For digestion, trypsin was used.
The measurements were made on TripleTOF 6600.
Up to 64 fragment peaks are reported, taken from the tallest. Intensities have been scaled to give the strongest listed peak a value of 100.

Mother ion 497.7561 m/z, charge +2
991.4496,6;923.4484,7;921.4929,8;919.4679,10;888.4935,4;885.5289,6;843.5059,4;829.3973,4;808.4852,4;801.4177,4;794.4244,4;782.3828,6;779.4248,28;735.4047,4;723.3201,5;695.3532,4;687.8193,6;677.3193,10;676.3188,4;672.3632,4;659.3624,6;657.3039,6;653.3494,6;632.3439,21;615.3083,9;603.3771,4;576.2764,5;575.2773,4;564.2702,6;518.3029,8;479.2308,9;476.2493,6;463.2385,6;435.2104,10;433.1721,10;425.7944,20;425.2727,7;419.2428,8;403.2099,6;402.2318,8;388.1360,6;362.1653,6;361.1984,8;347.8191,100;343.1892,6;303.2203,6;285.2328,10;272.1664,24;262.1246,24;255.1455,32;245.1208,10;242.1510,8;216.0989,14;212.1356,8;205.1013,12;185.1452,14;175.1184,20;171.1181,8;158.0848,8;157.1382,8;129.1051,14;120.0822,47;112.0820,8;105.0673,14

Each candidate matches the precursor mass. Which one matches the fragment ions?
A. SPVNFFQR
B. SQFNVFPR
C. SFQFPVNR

SQFNVFPR (B).

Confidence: 99%
Identified fragments: 120.0822 -> immonium F | 175.1184 -> y1 | 216.0989 -> b2 | 255.1455 -> y2-NH3 | 272.1664 -> y2 | 419.2428 -> y3 | 518.3029 -> y4 | 576.2764 -> b5 | 632.3439 -> y5 | 779.4248 -> y6